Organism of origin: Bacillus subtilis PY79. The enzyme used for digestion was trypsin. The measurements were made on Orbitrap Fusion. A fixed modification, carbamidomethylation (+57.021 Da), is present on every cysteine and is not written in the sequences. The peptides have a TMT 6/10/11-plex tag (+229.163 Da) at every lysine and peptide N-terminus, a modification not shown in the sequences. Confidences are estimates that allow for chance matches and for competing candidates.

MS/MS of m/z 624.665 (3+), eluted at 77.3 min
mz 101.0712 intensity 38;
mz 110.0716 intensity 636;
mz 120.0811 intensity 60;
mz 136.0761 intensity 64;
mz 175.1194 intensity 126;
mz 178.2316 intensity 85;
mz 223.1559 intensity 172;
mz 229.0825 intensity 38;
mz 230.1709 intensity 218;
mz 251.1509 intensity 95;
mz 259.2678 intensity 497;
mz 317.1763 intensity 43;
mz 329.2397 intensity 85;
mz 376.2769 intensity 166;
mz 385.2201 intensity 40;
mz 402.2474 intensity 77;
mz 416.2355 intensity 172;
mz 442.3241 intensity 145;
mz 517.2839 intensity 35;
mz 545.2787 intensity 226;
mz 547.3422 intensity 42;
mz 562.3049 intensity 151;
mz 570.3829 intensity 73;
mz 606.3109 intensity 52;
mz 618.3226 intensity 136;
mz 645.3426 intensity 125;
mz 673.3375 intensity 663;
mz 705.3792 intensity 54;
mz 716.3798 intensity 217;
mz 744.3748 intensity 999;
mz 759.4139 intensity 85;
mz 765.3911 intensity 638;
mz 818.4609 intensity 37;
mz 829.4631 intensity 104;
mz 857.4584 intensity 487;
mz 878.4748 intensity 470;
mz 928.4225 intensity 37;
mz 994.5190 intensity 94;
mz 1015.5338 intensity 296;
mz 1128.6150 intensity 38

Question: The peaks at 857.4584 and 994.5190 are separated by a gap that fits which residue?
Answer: The two peaks differ by 137.0606; this matches histidine (H), residue mass 137.0589.

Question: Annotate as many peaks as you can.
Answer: 175.1194 (y1+ +R); 402.2474 (y3+ +NL); 618.3226 (y5+ +SE); 765.3911 (y6+ +F); 878.4748 (y7+ +I); 1015.5338 (y8+ +H); 1128.6150 (y9+ +I); 416.2355 (b2+ +AD); 545.2787 (b3+ +E); 673.3375 (b4+ +Q); 744.3748 (b5+ +A); 857.4584 (b6+ +I); 994.5190 (b7+ +H); 385.2201 (y3-NH3+); 517.2839 (a3+); 645.3426 (a4+); 716.3798 (a5+); 829.4631 (a6+); 223.1559 (int. IH-CO); 251.1509 (int. IH); 101.0712 (imm(Q)); 110.0716 (imm(H)); 120.0811 (imm(F)); 230.1709 (intact tag)

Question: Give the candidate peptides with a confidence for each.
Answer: ADEQAIHIFSENLR, probability 99%

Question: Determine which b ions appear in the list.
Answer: b2, b3, b4, b5, b6 and b7.

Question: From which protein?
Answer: Uncharacterized protein YdcI (ydcI, O31489), residues 297 to 310.

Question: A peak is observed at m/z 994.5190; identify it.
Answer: Peak at m/z 994.5190, assigned b7+: the first 7 residues (ADEQAIH), charge 1+.